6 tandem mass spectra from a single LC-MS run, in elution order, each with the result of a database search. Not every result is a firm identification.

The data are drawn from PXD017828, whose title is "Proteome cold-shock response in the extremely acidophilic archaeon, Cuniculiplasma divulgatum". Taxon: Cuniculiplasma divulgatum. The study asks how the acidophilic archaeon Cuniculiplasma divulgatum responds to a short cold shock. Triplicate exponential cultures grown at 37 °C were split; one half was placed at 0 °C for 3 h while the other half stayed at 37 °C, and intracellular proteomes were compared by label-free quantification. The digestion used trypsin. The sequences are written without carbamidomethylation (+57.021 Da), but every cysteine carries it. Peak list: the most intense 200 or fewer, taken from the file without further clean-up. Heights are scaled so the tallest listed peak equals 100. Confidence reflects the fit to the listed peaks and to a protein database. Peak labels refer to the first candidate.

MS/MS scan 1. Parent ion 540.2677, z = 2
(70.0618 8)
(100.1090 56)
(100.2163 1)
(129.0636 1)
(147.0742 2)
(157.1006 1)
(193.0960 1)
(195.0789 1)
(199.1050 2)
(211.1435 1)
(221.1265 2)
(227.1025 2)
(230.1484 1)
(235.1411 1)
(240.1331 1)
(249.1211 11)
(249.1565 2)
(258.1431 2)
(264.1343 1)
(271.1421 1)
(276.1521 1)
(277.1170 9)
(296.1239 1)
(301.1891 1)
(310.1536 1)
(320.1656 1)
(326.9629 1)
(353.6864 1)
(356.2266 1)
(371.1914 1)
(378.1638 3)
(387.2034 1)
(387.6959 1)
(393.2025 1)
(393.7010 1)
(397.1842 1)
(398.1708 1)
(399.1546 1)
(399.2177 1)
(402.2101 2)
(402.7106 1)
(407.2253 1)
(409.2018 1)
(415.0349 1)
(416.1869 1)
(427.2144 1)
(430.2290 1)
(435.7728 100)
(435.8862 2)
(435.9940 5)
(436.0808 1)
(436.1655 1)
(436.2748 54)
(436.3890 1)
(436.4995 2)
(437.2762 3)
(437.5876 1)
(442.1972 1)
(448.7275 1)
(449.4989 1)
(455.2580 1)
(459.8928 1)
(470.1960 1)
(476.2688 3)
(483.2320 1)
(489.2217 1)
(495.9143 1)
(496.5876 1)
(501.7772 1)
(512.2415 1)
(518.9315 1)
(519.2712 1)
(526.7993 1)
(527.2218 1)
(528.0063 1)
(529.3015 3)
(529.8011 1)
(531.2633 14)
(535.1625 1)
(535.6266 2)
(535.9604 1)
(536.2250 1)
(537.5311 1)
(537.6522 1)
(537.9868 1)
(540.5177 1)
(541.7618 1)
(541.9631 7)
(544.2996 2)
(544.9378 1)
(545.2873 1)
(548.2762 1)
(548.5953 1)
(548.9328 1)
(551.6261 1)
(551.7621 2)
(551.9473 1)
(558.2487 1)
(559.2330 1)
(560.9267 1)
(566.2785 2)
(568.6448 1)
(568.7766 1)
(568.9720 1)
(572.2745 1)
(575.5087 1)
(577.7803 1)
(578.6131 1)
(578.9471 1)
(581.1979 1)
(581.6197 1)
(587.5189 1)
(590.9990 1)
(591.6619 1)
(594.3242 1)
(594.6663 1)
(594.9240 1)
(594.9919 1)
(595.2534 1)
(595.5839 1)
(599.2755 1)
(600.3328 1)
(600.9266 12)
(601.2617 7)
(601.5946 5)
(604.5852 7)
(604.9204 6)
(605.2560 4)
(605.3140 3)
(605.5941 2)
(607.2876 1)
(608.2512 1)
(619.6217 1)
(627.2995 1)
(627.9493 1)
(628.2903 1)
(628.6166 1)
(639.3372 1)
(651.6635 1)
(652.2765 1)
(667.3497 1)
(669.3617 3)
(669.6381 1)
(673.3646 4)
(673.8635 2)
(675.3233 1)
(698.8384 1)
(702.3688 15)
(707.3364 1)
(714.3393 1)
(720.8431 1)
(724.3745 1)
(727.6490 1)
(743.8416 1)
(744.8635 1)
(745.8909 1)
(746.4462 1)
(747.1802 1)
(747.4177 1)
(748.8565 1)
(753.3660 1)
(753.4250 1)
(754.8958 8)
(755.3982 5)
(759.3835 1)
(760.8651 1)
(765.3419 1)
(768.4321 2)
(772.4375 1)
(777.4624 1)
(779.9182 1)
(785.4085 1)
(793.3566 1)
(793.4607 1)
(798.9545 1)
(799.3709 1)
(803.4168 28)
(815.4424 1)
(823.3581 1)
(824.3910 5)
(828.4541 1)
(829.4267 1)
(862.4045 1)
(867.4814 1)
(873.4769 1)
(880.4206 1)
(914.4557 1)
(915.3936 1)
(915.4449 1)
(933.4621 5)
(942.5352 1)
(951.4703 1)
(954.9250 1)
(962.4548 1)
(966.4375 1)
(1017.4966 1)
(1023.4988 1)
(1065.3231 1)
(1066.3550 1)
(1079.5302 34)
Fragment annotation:
* 803.4168 = y7
* 702.3688 = y6
* 531.2633 = p-H2O++
* 249.1211 = a2
* 277.1170 = b2
* 378.1638 = b3
* 605.3140 = y5
* 476.2688 = y4
* 258.1431 = y2-H2O
* 402.2101 = y7++
* 276.1521 = y2
* 393.2025 = y7-H2O++
* 785.4085 = y7-H2O
* 914.4557 = y8-H2O
* 402.7106 = y7++ isotope
* 393.7010 = y7-H2O++ isotope
* 427.2144 = internal PESL
* 915.3936 = b8-H2O
ID: FETPESLEK 0.99
Modified residues: none
Formula: C48H74N10O18
Mass error: +2.4 ppm
From protein: Large ribosomal subunit protein eL8 (rpl7ae, A0A1N5VGH3)

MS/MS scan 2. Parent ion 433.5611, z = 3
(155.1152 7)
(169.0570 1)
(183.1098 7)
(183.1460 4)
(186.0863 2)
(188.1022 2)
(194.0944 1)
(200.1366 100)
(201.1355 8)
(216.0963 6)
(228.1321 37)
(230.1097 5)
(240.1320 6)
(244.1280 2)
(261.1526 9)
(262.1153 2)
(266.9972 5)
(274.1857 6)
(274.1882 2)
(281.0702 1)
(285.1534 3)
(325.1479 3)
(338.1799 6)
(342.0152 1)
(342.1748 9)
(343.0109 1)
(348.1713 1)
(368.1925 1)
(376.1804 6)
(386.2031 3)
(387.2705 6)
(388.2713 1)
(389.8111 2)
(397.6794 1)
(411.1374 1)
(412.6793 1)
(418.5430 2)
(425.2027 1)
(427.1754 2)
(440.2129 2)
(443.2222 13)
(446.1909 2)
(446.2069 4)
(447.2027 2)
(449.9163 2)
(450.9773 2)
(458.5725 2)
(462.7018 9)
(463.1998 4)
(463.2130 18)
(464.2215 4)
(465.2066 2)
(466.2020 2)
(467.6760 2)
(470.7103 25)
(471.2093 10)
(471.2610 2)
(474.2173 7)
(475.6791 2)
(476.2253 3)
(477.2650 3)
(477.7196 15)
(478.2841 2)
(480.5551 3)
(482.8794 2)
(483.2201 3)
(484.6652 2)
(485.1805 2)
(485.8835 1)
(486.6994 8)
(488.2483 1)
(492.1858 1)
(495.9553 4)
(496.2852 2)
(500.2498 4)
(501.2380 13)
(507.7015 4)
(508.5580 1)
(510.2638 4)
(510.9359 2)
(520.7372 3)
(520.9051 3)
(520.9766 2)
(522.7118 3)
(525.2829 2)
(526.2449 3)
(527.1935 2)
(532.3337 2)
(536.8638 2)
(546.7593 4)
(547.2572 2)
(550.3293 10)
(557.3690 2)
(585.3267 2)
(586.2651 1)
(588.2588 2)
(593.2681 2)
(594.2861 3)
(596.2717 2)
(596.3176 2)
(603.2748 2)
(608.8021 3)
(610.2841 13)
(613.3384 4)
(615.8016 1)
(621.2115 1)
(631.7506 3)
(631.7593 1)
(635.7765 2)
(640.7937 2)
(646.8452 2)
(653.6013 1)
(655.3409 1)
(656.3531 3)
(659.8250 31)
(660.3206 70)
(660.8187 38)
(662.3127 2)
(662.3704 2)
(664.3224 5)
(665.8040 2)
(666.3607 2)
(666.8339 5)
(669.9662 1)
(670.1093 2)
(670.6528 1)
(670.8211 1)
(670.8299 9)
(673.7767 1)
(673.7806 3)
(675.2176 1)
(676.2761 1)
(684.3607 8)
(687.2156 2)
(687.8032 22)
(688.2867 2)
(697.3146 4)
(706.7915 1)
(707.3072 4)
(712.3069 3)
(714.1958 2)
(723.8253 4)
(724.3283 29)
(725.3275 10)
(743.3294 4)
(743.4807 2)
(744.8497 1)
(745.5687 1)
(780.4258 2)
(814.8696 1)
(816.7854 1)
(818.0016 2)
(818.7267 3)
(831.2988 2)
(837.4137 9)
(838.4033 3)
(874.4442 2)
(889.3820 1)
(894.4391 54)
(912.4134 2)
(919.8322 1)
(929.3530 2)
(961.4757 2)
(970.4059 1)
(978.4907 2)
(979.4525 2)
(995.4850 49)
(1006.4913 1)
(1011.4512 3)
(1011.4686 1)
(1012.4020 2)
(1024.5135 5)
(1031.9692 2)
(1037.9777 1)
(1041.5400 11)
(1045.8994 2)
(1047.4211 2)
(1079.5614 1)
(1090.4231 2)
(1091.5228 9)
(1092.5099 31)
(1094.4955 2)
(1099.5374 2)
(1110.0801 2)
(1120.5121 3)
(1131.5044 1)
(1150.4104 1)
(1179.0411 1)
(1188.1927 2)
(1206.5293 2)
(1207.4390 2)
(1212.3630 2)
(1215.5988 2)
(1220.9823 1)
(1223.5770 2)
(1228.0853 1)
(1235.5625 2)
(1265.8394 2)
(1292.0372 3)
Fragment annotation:
* 1041.5400 = y8
* 550.3293 = y4
* 474.2173 = b4
* 240.1320 = b2-H2O
* 387.2705 = y3
* 1024.5135 = y8-NH3
* 603.2748 = b5-H2O
* 274.1882 = y2
* 585.3267 = y9++
* 912.4134 = b7
* 388.2713 = y3 isotope
ID: EKTDFQYIVR 0.90
Modified residues: none
Formula: C59H91N15O18
Mass error: -4.0 ppm
From protein: Small ribosomal subunit protein uS13 (rps13, A0A1N5VTS0)

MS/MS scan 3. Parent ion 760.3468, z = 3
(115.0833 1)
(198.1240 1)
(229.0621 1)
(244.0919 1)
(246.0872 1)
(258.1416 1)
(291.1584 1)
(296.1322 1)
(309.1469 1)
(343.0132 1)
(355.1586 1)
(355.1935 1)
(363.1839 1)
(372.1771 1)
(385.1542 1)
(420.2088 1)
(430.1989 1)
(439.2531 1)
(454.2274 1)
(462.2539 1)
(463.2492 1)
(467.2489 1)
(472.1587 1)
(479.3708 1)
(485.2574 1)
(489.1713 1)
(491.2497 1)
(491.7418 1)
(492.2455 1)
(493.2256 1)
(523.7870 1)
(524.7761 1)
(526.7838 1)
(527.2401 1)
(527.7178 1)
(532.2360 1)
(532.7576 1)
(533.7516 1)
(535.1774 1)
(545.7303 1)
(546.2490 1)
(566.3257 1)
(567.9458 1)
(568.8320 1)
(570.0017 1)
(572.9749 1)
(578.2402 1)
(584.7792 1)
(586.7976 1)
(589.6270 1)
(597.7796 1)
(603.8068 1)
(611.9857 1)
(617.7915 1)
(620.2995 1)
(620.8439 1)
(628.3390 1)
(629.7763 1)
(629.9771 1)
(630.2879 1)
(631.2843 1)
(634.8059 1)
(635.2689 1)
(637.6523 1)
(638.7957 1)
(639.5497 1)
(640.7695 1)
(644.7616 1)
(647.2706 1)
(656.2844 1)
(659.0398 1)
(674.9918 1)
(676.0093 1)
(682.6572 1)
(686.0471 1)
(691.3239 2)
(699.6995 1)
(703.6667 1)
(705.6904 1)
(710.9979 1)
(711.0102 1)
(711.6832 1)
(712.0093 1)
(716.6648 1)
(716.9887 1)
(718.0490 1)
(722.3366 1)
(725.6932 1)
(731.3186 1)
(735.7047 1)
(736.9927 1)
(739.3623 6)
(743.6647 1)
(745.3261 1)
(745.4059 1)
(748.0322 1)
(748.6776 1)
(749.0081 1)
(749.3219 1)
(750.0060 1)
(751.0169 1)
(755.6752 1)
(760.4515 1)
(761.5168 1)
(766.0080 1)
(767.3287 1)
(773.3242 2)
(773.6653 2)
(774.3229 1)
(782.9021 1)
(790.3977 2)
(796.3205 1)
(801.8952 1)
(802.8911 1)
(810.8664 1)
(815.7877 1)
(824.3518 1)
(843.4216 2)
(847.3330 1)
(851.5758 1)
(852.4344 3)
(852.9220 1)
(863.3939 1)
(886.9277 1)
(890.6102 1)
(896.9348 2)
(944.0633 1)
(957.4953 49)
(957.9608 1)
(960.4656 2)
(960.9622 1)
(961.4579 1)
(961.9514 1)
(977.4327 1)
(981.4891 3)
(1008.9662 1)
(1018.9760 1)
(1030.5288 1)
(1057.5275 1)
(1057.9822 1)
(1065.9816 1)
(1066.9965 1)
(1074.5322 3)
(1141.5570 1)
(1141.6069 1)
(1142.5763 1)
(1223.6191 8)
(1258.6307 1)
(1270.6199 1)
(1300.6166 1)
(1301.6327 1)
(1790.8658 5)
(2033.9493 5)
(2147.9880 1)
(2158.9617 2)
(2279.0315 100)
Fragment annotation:
* 2279.0315 = p
* 1790.8658 = y17
* 2033.9493 = y19
* 790.3977 = y8
* 960.4656 = y18++
* 691.3239 = y7
* 843.4216 = y16-H2O++
* 801.8952 = y15++
* 961.4579 = y18++ 2nd isotope
* 960.9622 = y18++ isotope
* 2147.9880 = y20
* 420.2088 = y4
* 745.3261 = b13++
* 489.1713 = b4
* 1008.9662 = y19-NH3++
* 1065.9816 = y20-NH3++
* 716.6648 = y20+++
* 886.9277 = y17-H2O++
* 961.9514 = y18++ 3rd isotope
* 229.0621 = b2-NH3
* 1270.6199 = y12
ID: MNNESTGQFEHTIVVGDEGSK 0.90
Modified residues: none
Formula: C94H147N27O37S
Mass error: +0.6 ppm
From protein: FeS assembly protein SufB (CPM_0641, A0A1N5TRN9)

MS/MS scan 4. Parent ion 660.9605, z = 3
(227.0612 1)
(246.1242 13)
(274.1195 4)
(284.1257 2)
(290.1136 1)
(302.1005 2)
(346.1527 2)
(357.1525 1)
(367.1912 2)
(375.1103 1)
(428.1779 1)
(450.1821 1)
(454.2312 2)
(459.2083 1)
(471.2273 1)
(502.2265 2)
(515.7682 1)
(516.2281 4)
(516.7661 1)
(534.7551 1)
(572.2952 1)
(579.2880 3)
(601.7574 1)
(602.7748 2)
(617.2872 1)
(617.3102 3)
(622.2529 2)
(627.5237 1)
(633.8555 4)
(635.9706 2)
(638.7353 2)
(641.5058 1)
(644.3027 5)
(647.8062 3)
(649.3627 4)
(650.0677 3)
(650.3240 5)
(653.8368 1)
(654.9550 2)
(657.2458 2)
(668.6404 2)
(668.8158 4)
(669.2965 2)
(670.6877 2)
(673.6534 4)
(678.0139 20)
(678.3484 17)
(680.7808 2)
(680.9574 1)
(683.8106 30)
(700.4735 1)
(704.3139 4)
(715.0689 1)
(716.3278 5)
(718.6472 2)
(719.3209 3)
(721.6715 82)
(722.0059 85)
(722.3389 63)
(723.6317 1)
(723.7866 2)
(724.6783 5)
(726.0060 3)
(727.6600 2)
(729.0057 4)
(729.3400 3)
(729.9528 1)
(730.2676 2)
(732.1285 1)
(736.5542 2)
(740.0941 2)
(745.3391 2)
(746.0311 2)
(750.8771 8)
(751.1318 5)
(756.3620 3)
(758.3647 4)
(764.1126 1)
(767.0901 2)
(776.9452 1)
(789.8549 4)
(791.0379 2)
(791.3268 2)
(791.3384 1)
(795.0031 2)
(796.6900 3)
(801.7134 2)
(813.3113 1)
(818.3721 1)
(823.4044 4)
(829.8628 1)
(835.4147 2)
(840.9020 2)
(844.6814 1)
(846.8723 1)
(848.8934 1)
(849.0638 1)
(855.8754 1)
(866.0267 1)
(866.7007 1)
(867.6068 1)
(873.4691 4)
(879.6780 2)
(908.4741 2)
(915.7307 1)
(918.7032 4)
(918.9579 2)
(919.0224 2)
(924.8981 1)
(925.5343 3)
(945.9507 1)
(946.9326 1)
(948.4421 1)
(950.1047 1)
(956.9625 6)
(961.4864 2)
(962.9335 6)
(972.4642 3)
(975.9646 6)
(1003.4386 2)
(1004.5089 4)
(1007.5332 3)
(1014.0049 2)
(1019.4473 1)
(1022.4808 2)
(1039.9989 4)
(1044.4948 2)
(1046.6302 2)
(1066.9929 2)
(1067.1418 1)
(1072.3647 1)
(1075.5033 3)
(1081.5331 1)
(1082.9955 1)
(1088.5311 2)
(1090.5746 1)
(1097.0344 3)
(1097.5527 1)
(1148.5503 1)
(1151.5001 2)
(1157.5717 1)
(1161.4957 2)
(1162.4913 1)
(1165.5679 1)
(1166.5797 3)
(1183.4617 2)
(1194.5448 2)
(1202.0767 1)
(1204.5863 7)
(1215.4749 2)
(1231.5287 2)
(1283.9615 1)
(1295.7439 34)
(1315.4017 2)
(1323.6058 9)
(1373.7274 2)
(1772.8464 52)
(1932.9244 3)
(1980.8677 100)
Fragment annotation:
* 1980.8677 = p
* 246.1242 = a2
* 1204.5863 = y10
* 789.8549 = y14++
* 274.1195 = b2
* 654.9550 = p-H2O+++
* 961.4864 = y7
* 1183.4617 = b11
* 516.7661 = y8++
ID: CIEGDAMGDAYEHILMR 0.90
Modified residues: only the fixed ones
Formula: C82H129N23O28S3
Mass error: +2.9 ppm
From protein: site-specific DNA-methyltransferase (adenine-specific) (CSP5_1437, A0A1N5VP75)

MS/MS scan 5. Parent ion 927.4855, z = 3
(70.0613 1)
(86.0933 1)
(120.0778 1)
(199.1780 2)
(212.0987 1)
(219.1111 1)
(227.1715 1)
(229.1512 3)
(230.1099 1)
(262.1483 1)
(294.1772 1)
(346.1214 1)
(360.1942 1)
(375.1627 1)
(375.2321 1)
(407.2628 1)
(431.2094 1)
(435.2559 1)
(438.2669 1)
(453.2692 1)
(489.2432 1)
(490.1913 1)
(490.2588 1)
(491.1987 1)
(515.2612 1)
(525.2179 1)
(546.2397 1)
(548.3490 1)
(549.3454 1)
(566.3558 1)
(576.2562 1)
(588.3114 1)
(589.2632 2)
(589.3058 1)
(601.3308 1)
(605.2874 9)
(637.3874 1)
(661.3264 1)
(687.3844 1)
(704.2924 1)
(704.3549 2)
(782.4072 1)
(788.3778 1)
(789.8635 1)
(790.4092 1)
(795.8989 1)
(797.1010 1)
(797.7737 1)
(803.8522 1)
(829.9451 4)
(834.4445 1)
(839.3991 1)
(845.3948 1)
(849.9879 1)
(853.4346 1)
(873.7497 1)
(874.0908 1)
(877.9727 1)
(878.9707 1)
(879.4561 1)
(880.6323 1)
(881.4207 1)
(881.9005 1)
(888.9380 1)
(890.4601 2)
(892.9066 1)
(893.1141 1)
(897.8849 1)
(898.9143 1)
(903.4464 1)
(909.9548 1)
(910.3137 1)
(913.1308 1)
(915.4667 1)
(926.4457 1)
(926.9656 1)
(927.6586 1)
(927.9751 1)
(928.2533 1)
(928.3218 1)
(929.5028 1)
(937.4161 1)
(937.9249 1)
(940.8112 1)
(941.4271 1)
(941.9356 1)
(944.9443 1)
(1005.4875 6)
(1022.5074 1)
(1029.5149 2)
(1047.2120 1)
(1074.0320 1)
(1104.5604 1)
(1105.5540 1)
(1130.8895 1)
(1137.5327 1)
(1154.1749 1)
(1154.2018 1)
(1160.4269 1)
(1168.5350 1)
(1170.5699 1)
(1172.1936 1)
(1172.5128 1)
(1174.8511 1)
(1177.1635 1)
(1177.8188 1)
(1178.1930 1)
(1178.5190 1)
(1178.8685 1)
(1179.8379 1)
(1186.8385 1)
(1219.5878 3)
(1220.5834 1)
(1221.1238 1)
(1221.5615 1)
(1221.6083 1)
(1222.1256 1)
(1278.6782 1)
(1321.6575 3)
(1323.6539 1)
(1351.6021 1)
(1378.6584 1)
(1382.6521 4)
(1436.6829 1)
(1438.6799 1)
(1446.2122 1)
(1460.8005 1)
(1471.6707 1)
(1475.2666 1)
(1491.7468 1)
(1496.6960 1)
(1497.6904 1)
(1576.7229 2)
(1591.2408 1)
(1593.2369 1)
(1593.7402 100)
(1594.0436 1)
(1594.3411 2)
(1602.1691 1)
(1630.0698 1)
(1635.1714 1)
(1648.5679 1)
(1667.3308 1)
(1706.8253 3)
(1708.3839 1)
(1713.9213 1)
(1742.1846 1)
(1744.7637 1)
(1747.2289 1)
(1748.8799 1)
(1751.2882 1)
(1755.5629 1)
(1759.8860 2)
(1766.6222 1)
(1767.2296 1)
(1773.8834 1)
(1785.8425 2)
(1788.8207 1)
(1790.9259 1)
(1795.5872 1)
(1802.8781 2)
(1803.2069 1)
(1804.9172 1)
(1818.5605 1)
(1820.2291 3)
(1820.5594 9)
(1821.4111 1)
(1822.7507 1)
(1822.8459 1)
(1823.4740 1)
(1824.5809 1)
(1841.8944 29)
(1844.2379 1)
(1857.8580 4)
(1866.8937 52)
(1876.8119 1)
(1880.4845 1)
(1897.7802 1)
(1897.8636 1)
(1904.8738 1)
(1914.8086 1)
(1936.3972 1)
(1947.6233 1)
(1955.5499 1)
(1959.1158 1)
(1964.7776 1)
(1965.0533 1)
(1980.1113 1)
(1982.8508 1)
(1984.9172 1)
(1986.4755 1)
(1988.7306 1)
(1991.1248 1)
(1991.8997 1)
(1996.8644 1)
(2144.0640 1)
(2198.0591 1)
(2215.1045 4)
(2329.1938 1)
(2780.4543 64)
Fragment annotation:
* 2780.4543 = p
* 2215.1045 = y20
* 1029.5149 = y8
* 2144.0640 = y19
* 435.2559 = b4-H2O
* 548.3490 = b5-H2O
* 1221.1238 = y22++
* 453.2692 = b4
* 515.2612 = y8++
* 637.3874 = b6
* 566.3558 = b5
* 2198.0591 = y20-NH3
ID: EPILIATTQGGVEIESIPHDQLYTR 0.60

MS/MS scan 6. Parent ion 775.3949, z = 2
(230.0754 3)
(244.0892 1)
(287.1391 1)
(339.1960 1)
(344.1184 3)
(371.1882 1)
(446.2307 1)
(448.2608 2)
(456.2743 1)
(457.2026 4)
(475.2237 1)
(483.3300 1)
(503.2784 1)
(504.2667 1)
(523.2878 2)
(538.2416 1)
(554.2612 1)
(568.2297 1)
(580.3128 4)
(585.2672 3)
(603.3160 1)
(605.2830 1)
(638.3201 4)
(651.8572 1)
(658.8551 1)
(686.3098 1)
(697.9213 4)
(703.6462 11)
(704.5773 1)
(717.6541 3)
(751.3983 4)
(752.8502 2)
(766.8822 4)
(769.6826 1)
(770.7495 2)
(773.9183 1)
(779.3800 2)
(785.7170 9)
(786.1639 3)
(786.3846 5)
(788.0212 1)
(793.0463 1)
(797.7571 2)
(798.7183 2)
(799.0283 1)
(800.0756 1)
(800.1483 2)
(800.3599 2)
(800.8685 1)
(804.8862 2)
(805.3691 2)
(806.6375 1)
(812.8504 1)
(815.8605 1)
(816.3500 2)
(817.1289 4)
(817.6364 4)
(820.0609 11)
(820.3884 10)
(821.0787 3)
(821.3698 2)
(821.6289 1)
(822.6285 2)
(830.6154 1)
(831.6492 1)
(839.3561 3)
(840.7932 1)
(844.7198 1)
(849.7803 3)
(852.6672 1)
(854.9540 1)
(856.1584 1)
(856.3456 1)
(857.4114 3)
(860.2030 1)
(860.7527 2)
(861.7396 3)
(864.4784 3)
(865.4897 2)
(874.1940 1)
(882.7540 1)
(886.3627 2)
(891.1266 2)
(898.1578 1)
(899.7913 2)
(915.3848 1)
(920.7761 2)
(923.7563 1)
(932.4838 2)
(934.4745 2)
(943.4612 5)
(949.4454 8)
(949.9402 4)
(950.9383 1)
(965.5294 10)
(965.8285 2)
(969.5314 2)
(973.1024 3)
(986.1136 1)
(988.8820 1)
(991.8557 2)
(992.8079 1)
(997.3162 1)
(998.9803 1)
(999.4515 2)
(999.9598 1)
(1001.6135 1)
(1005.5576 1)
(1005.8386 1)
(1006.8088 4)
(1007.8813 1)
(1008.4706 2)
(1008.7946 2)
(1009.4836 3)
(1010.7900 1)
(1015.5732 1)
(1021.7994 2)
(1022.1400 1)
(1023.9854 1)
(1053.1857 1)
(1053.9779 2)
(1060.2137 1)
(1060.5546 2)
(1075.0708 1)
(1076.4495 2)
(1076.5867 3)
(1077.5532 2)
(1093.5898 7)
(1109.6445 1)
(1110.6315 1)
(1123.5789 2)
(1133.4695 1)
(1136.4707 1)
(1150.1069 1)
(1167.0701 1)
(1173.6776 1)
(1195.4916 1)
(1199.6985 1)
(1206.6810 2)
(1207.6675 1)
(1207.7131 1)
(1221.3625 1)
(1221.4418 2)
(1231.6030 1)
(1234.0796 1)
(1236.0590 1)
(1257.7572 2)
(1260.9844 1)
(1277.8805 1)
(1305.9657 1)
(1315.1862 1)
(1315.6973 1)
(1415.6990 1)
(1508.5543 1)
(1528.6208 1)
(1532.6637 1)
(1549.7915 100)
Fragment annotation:
* 1549.7915 = p
* 965.5294 = y8
* 1093.5898 = y9
* 638.3201 = y5
* 766.8822 = p-NH3++
* 457.2026 = b4
* 751.3983 = y6
* 864.4784 = y7
* 344.1184 = b3
* 1009.4836 = b9-H2O
* 585.2672 = b5
* 230.0754 = b2
* 1206.6810 = y10
* 523.2878 = y4
* 686.3098 = b6
* 651.8572 = y11-H2O++
* 568.2297 = b5-NH3
ID: NDNLQTLIDNYVK 0.90
Modified residues: none
Formula: C67H108N18O24
Mass error: -2.0 ppm